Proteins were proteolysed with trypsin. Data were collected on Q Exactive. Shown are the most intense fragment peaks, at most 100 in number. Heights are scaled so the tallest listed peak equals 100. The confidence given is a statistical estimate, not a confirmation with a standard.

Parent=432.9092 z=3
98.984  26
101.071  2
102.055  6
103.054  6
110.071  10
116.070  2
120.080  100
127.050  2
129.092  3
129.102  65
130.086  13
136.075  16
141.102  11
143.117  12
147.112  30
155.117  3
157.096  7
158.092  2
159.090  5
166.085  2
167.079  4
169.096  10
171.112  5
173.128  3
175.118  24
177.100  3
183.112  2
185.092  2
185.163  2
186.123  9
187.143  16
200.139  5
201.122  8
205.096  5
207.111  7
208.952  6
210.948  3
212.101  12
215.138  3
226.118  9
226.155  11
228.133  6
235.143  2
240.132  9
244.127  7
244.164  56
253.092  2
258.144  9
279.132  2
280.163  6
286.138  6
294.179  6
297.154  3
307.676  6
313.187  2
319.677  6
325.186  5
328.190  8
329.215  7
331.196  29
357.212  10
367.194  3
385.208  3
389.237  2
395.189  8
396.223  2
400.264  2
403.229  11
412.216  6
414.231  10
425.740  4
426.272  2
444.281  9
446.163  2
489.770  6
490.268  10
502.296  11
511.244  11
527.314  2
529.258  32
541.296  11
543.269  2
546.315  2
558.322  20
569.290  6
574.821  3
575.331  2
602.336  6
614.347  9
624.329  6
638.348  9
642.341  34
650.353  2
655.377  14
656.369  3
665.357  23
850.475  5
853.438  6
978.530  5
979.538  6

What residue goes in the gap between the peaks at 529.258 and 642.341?
Delta = 113.083; match: leucine or isoleucine (L/I) (residue mass 113.084).

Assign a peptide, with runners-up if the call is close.
DGIKDLPNISPK (high, 99%)

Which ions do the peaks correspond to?
129.102 (y1-H2O); 130.086 (y1-NH3); 147.112 (y1); 157.096 (y3-H2O(2+)); 226.155 (y2-H2O); 244.164 (y2); 258.144 (a3); 286.138 (b3); 313.187 (y3-H2O); 319.677 (y6-NH3(2+)); 325.186 (int. LPN); 328.190 (y6(2+)); 331.196 (y3); 357.212 (int. IKD); 396.223 (b4-H2O); 412.216 (int. PNIS); 414.231 (b4); 426.272 (y4-H2O); 444.281 (y4); 511.244 (b5-H2O); 529.258 (b5); 541.296 (y5-NH3); 558.322 (y5); 614.347 (a6); 624.329 (b6-H2O); 638.348 (y6-NH3); 642.341 (b6); 655.377 (y6); 853.438 (b8)

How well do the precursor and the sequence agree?
The error is -2.1 ppm relative to the theoretical m/z of 432.9101.

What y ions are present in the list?
y1, y2, y3, y4, y5 and y6.

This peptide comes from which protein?
Proteasome subunit beta (MEDL_53670, A0A8S3UC60), residues 186 to 197.

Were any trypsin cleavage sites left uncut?
The enzyme failed to cut after K4, giving a count of 1.